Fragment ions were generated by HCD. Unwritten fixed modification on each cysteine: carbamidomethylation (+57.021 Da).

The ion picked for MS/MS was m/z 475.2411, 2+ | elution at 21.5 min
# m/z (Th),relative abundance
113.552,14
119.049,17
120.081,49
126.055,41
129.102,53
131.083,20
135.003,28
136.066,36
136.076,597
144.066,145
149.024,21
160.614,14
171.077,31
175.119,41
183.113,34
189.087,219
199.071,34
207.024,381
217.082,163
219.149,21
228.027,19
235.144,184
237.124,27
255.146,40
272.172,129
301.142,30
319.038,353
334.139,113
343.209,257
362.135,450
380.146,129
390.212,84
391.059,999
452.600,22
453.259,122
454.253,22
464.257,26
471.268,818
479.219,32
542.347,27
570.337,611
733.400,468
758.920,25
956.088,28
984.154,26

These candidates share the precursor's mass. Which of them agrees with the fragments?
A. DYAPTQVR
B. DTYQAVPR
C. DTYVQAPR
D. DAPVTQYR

Answer: C (DTYVQAPR).

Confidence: almost certain
Matched peaks: y1 (175.119), y2 (272.172), y3 (343.209), y4 (471.268), y5 (570.337), y6 (733.400), b2 (217.082), b3 (380.146), b4 (479.219), y2-17 (255.146), y4-18 (453.259), b2-18 (199.071), b3-18 (362.135), a2 (189.087), Y immonium (136.076)